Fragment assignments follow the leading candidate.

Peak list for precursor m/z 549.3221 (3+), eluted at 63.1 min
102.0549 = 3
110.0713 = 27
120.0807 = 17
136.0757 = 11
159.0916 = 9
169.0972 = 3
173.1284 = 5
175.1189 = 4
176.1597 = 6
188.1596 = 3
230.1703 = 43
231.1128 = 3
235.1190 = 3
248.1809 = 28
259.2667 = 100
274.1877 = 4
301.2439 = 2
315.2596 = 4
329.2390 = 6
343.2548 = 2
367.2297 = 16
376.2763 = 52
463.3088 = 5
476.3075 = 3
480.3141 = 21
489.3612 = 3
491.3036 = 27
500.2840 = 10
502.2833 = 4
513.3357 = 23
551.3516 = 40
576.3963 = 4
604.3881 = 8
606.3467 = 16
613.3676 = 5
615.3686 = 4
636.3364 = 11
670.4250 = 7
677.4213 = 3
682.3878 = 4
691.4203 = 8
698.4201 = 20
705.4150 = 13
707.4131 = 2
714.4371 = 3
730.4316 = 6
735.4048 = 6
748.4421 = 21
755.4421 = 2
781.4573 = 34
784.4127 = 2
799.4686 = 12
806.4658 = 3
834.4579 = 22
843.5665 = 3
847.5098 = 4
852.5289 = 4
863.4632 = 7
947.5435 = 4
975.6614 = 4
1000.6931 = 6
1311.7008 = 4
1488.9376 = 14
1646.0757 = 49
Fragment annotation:
376.2763	y1
491.3036	y2
604.3881	y3
691.4203	y4
748.4421	y5
847.5098	y6
367.2297	b1
480.3141	b2
551.3516	b3
698.4201	b4
799.4686	b5
730.4316	y5-H2O
781.4573	b5-H2O
670.4250	a4
110.0713	immonium H
120.0807	immonium F
230.1703	cleaved tag
Match: [TMT6plex]-HLAFTVGSLDK[TMT6plex] (0.90)
Modifications: a TMT 6/10/11-plex tag on the N-terminus and a TMT 6/10/11-plex tag on K11
Elemental formula: C70[13C]8H126N16[15N]2O20
Calculated mass: 1644.9605 Da
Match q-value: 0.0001
Taxon: Bacillus subtilis
Precursor neutral mass: 1644.944 Da

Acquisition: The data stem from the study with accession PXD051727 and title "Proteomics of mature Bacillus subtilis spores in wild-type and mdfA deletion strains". Sample from Bacillus subtilis PY79. Recorded for this sample: strain: PY79; material: mature spores; extract: high pH reversed-phase peptide fraction; fraction: 6. Digestion: trypsin. Which instrument? Orbitrap Fusion.